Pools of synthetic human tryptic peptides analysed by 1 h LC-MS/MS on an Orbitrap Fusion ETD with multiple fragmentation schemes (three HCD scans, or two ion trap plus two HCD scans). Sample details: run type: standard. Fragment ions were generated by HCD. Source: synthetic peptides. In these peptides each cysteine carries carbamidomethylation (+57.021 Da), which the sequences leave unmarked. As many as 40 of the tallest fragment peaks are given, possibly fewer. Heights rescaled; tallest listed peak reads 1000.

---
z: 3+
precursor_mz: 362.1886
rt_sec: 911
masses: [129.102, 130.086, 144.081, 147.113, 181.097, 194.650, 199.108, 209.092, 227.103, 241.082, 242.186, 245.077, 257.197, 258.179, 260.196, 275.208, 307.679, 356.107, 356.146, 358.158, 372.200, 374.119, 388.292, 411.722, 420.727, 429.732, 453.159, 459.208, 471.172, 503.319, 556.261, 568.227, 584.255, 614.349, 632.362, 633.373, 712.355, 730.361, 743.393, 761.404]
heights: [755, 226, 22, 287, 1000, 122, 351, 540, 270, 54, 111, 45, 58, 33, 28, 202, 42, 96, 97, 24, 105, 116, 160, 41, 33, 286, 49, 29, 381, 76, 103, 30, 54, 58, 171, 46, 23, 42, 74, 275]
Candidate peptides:
- EPPEEDLKK (0.99)
Modifications: none
Calculated monoisotopic mass: 1083.5448 Da
Precursor mass error: -0.8 ppm
Identified fragments: y1-18 (129.102), y1-17 (130.086), y1 (147.113), y3^2+ (194.650), a2 (199.108), b2-18 (209.092), b2 (227.103), int LK (242.186), int ED (245.077), y2-18 (257.197), y2-17 (258.179), y2 (275.208), y5-18^2+ (307.679), int EED-18 (356.107), int PEE (356.146), int EDL (358.158), y6-18^2+ (372.200), int EED (374.119), y3 (388.292), y7-18^2+ (420.727), y7^2+ (429.732), int PEED (471.172), y4 (503.319), int PPEED (568.227), int PEEDL (584.255), y5-18 (614.349), y5 (632.362), int PEEDLK (712.355), y6-18 (743.393), y6 (761.404)